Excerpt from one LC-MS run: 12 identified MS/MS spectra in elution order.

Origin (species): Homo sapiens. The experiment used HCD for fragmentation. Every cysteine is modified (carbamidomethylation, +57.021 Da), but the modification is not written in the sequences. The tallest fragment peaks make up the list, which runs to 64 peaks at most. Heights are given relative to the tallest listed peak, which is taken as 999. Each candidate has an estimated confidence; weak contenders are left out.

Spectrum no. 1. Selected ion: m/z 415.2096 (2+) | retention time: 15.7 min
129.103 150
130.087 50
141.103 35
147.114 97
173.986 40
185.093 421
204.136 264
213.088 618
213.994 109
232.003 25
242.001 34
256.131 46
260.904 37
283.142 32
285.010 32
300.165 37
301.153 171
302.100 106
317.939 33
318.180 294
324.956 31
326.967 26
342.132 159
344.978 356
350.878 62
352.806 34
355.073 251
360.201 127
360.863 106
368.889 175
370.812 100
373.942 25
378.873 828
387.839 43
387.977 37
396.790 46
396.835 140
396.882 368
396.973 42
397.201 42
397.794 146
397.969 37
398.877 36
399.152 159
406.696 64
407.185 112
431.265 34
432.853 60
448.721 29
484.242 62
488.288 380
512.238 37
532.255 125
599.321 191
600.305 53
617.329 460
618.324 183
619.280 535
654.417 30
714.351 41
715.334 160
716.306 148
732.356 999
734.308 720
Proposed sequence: PDEGINGK
Probability correct: 99%
Close rivals: none in contention
What each peak is: 129.103 is y1-H2O; 130.087 is y1-NH3; 147.114 is y1; 185.093 is a2; 204.136 is y2; 213.088 is b2; 300.165 is y6-H2O(2+); 301.153 is y3-NH3; 302.100 is int DEG; 318.180 is y3; 342.132 is b3; 399.152 is b4; 406.696 is p-NH3(2+); 431.265 is y4; 484.242 is a5; 488.288 is y5; 512.238 is b5; 599.321 is y6-H2O; 600.305 is y6-NH3; 617.329 is y6; 714.351 is y7-H2O; 715.334 is y7-NH3; 732.356 is y7

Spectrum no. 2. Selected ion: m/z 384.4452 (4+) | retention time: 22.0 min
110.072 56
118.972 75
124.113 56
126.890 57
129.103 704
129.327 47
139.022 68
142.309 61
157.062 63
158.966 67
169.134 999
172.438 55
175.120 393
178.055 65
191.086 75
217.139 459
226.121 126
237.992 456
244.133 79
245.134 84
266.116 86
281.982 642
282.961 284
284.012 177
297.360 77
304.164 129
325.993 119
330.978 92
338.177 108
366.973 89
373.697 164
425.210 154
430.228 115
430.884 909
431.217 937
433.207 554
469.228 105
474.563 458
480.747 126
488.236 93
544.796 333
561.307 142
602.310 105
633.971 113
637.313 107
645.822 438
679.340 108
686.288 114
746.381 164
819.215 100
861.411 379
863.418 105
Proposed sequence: LMSDKVDANKEER
Probability correct: 99%
Close rivals: none in contention
What each peak is: 175.120 is y1; 217.139 is a2; 244.133 is int DK; 245.134 is b2; 304.164 is y2; 338.177 is y5(2+); 373.697 is y6(2+); 430.884 is y11(3+); 431.217 is y7(2+); 433.207 is y3; 474.563 is y12(3+); 480.747 is y8(2+); 544.796 is y9(2+); 561.307 is y4; 602.310 is y10(2+); 637.313 is y11-NH3(2+); 645.822 is y11(2+); 746.381 is y6; 861.411 is y7

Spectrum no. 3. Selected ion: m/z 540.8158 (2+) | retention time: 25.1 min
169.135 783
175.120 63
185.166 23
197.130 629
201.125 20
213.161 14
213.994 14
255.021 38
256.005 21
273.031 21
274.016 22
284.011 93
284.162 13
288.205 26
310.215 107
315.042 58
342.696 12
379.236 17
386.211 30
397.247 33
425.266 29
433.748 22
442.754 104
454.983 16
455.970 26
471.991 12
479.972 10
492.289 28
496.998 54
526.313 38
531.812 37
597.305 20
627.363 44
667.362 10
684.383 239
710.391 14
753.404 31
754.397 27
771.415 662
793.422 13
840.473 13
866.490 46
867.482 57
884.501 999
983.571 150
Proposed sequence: PVLSGTTHIR
Probability correct: 99%
Close rivals: none in contention
What each peak is: 169.135 is a2; 175.120 is y1; 185.166 is int VL-CO; 197.130 is b2; 201.125 is int LS; 213.161 is int VL; 288.205 is y2; 310.215 is b3; 342.696 is y6(2+); 379.236 is b4-H2O; 386.211 is y7(2+); 397.247 is b4; 425.266 is y3; 433.748 is y8-H2O(2+); 442.754 is y8(2+); 492.289 is y9(2+); 526.313 is y4; 531.812 is p-H2O(2+); 627.363 is y5; 667.362 is y6-NH3; 684.383 is y6; 753.404 is y7-H2O; 754.397 is y7-NH3; 771.415 is y7; 793.422 is b8; 866.490 is y8-H2O; 867.482 is y8-NH3; 884.501 is y8; 983.571 is y9

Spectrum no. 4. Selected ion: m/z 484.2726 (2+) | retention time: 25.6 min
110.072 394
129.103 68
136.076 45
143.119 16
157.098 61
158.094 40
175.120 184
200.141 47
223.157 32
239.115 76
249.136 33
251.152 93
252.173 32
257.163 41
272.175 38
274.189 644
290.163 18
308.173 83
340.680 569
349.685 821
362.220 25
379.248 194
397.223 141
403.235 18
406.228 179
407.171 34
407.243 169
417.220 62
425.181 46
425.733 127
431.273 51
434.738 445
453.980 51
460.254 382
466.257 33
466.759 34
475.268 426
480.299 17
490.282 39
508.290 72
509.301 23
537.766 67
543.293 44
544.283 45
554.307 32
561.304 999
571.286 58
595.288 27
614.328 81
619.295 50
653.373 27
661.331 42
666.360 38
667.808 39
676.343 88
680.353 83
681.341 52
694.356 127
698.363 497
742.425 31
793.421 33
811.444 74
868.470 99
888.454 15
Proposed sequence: VGLHTGEVR
Probability correct: 99%
Close rivals: none in contention
What each peak is: 110.072 is immonium H; 129.103 is a2; 157.098 is b2; 158.094 is y1-NH3; 175.120 is y1; 223.157 is int LH-CO; 239.115 is int HT; 251.152 is int LH; 252.173 is b3-H2O; 257.163 is y2-NH3; 274.189 is y2; 308.173 is int GLH; 340.680 is y6-H2O(2+); 349.685 is y6(2+); 379.248 is a4; 397.223 is y7-H2O(2+); 403.235 is y3; 406.228 is y7(2+); 407.243 is b4; 425.181 is int HTGE; 425.733 is y8-H2O(2+); 434.738 is y8(2+); 460.254 is y4; 475.268 is p-H2O(2+); 480.299 is a5; 490.282 is b5-H2O; 508.290 is b5; 543.293 is y5-H2O; 561.304 is y5; 666.360 is a7; 676.343 is b7-H2O; 680.353 is y6-H2O; 681.341 is y6-NH3; 694.356 is b7; 698.363 is y6; 793.421 is b8; 811.444 is y7; 868.470 is y8

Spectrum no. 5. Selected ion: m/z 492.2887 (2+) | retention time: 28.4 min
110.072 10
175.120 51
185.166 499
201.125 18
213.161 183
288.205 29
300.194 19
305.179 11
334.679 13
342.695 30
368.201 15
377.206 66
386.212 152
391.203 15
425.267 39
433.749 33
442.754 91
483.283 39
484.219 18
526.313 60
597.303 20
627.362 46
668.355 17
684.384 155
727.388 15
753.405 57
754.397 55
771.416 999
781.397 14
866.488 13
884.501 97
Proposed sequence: VLSGTTHIR
Probability correct: 99%
Close rivals: none in contention
What each peak is: 110.072 is immonium H; 175.120 is y1; 185.166 is a2; 201.125 is int LS; 213.161 is b2; 288.205 is y2; 300.194 is b3; 305.179 is y5-H2O(2+); 342.695 is y6(2+); 377.206 is y7-H2O(2+); 386.212 is y7(2+); 425.267 is y3; 433.749 is y8-H2O(2+); 442.754 is y8(2+); 483.283 is p-H2O(2+); 526.313 is y4; 627.362 is y5; 684.384 is y6; 753.405 is y7-H2O; 754.397 is y7-NH3; 771.416 is y7; 866.488 is y8-H2O; 884.501 is y8

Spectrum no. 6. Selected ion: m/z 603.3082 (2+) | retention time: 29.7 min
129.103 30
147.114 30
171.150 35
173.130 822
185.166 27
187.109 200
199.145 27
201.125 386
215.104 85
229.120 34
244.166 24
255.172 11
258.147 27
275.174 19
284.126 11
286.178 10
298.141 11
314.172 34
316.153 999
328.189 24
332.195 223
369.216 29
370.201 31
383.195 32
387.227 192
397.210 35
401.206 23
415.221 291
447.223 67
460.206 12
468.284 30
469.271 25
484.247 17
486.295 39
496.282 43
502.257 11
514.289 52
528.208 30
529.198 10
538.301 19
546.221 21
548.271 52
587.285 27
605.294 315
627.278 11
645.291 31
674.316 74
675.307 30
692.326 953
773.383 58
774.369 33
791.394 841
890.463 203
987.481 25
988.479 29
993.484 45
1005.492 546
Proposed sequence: SLDVVSGTDGQK
Probability correct: 99%
Close rivals: none in contention
What each peak is: 129.103 is y1-H2O; 147.114 is y1; 171.150 is int VV-CO; 173.130 is a2; 187.109 is int VS; 199.145 is int VV; 201.125 is b2; 215.104 is int DV; 229.120 is int LD; 258.147 is y2-NH3; 275.174 is y2; 286.178 is int VVS; 298.141 is b3-H2O; 314.172 is int DVV; 316.153 is b3; 328.189 is int LDV; 332.195 is y3; 387.227 is a4; 397.210 is b4-H2O; 401.206 is int DVVS; 415.221 is b4; 447.223 is y4; 486.295 is a5; 496.282 is b5-H2O; 514.289 is b5; 548.271 is y5; 587.285 is y6-H2O; 605.294 is y6; 674.316 is y7-H2O; 692.326 is y7; 773.383 is y8-H2O; 774.369 is y8-NH3; 791.394 is y8; 890.463 is y9; 987.481 is y10-H2O; 988.479 is y10-H2O+i; 1005.492 is y10

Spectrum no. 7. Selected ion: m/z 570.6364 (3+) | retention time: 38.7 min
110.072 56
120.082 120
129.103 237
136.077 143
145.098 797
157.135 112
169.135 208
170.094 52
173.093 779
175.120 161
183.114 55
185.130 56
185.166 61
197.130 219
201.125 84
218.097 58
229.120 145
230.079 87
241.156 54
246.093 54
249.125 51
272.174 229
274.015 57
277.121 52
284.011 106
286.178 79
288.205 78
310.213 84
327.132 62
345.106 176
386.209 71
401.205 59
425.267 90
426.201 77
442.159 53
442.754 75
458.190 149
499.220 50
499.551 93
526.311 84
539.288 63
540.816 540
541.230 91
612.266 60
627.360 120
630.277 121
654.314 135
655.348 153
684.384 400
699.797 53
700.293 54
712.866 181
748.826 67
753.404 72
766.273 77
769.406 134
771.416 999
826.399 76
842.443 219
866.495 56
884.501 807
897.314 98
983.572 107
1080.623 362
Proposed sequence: TALDGGDPVLSGTTHIR
Probability correct: 99%
Close rivals: none in contention
What each peak is: 110.072 is immonium H; 145.098 is a2; 157.135 is int AL-CO; 169.135 is int PV-CO; 173.093 is b2; 175.120 is y1; 183.114 is int LS-H2O; 185.130 is int AL; 197.130 is int PV; 201.125 is int LS; 229.120 is int LD; 230.079 is int DGG; 286.178 is b3; 288.205 is y2; 310.213 is int PVL; 327.132 is int GGDP; 345.106 is int DGGD; 386.209 is y7(2+); 401.205 is b4; 425.267 is y3; 442.754 is y8(2+); 526.311 is y4; 540.816 is y10(2+); 612.266 is b7-H2O; 627.360 is y5; 630.277 is b7; 655.348 is y13(2+); 684.384 is y6; 712.866 is y14(2+); 753.404 is y7-H2O; 769.406 is y15(2+); 771.416 is y7; 826.399 is b9; 866.495 is y8-H2O; 884.501 is y8; 983.572 is y9; 1080.623 is y10

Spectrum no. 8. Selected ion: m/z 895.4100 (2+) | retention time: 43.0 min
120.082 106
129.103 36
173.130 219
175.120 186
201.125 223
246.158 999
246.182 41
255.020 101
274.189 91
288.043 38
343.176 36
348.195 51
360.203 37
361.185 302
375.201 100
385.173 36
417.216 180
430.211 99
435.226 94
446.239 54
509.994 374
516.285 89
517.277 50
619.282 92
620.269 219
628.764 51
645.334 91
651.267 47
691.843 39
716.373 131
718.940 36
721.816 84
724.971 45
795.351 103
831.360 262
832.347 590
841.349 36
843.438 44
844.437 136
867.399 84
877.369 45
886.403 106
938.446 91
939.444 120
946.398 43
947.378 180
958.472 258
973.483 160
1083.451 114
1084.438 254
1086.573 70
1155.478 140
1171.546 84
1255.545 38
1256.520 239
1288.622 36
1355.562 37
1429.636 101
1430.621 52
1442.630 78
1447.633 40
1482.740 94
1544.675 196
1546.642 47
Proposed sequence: SIFSVTAHDPDSGDN[Deamidated]AR
Probability correct: 99%
Close rivals: none in contention
What each peak is: 120.082 is immonium F; 173.130 is a2; 175.120 is y1; 201.125 is b2; 246.158 is y2; 343.176 is y3-H2O; 348.195 is b3; 361.185 is y3; 417.216 is b4-H2O; 435.226 is b4; 516.285 is b5-H2O; 620.269 is y6; 628.764 is y12(2+); 721.816 is y14(2+); 795.351 is y15(2+); 832.347 is y8; 843.438 is b8; 886.403 is p-H2O(2+); 947.378 is y9; 958.472 is b9; 1084.438 is y10; 1155.478 is y11; 1256.520 is y12; 1429.636 is b14; 1442.630 is y14; 1544.675 is b15

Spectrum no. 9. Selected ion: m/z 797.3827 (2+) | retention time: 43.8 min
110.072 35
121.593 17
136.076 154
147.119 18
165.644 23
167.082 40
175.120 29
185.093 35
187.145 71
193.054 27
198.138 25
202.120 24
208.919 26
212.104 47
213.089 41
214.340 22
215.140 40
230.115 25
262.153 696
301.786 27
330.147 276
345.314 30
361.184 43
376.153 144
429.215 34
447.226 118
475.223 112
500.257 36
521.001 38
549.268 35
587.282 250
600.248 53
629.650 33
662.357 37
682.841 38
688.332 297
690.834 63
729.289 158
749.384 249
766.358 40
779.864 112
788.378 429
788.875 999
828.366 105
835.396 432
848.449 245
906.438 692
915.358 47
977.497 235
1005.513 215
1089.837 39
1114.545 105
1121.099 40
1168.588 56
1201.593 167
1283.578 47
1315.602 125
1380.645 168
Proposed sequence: QTYSHEVSLTADSR
Probability correct: 99%
Close rivals: none in contention
What each peak is: 110.072 is immonium H; 136.076 is immonium Y; 175.120 is y1; 187.145 is int LT-CO; 202.120 is a2; 212.104 is b2-H2O; 213.089 is b2-NH3; 215.140 is int LT; 230.115 is b2; 262.153 is y2; 376.153 is b3-NH3; 549.268 is y5; 600.248 is b5-NH3; 662.357 is y6; 682.841 is y12(2+); 729.289 is b6-NH3; 749.384 is y7; 788.378 is p-H2O(2+); 788.875 is p-NH3(2+); 828.366 is b7-NH3; 848.449 is y8; 977.497 is y9; 1114.545 is y10; 1201.593 is y11; 1315.602 is b12-NH3

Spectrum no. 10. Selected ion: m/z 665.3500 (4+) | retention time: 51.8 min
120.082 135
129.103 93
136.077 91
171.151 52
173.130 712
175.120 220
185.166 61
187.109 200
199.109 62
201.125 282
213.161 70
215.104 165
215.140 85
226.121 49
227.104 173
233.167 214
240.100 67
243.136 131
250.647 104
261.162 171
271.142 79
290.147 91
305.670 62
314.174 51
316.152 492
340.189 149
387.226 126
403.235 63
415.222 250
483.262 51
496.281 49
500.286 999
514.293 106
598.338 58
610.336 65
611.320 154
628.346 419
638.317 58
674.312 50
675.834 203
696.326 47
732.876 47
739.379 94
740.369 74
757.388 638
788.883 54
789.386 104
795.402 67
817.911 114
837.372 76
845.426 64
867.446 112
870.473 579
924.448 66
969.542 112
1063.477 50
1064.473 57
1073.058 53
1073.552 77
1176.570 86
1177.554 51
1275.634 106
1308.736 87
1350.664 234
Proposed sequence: SLDVVSGTDGQKYPELVLEQPLDR
Probability correct: 99%
Close rivals: none in contention
What each peak is: 136.077 is immonium Y; 173.130 is a2; 175.120 is y1; 185.166 is int LV-CO; 187.109 is int VS; 199.109 is int PE-CO; 201.125 is b2; 213.161 is int LV; 215.104 is int DV; 215.140 is int EL-CO; 226.121 is int QP; 227.104 is int PE; 243.136 is int EL; 250.647 is y4(2+); 290.147 is y2; 305.670 is y5-H2O(2+); 314.174 is int DVV; 316.152 is b3; 340.189 is int PEL; 387.226 is a4; 403.235 is y3; 415.222 is b4; 483.262 is y4-NH3; 496.281 is b5-H2O; 500.286 is y4; 514.293 is b5; 610.336 is y5-H2O; 611.320 is y5-NH3; 628.346 is y5; 675.834 is b13(2+); 739.379 is y6-H2O; 740.369 is y6-NH3; 757.388 is y6; 788.883 is b15(2+); 845.426 is b16(2+); 870.473 is y7; 969.542 is y8; 1073.058 is y19(2+); 1073.552 is y19(2+)+i; 1308.736 is y11; 1350.664 is b13

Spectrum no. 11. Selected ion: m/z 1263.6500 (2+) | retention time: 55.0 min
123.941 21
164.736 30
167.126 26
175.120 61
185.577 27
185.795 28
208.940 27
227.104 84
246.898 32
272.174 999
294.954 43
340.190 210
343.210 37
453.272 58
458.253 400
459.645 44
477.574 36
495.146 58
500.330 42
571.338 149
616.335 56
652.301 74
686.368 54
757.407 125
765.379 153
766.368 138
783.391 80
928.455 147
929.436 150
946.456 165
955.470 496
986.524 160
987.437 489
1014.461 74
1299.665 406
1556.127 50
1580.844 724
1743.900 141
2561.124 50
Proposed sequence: DNTPEILYPALPTDGSTGVELAPR
Probability correct: 90%
Close rivals: none in contention
What each peak is: 175.120 is y1; 227.104 is int PE; 272.174 is y2; 340.190 is int PEI; 343.210 is y3; 453.272 is int PEIL; 616.335 is int PEILY; 652.301 is b6-H2O; 765.379 is b7-H2O; 766.368 is b7-NH3; 783.391 is b7; 928.455 is b8-H2O; 929.436 is b8-NH3; 946.456 is b8; 986.524 is y10; 1299.665 is y13; 1580.844 is y16; 1743.900 is y17

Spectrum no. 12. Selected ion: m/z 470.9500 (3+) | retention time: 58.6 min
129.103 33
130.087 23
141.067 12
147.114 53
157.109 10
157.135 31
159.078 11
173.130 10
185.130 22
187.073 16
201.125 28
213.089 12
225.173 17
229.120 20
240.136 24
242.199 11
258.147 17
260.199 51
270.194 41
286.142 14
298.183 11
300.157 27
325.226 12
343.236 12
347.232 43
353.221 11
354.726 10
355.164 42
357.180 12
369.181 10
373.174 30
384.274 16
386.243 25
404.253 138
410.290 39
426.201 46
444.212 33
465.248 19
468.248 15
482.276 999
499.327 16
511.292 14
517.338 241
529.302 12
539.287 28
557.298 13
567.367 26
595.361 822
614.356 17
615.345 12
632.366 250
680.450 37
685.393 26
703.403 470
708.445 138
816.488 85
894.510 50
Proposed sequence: RIPDILADLGSIK
Probability correct: 99%
Close rivals: none in contention
What each peak is: 129.103 is y1-H2O; 130.087 is y1-NH3; 147.114 is y1; 157.135 is int LA-CO; 159.078 is int AD-CO; 173.130 is int SI-CO; 185.130 is int LA; 187.073 is int AD; 201.125 is int SI; 213.089 is int PD; 229.120 is int DI; 240.136 is int LGS-H2O; 242.199 is a2; 258.147 is int LGS; 260.199 is y2; 270.194 is b2; 286.142 is int DLG; 298.183 is b5(2+); 300.157 is int LAD; 347.232 is y3; 354.726 is b6(2+); 357.180 is int ADLG; 373.174 is int DLGS; 386.243 is y4-H2O; 404.253 is y4; 465.248 is b4-NH3; 482.276 is b4; 499.327 is y5-H2O; 517.338 is y5; 567.367 is a5; 595.361 is b5; 614.356 is y6-H2O; 615.345 is y6-NH3; 632.366 is y6; 680.450 is a6; 685.393 is y7-H2O; 703.403 is y7; 708.445 is b6; 816.488 is y8; 894.510 is b8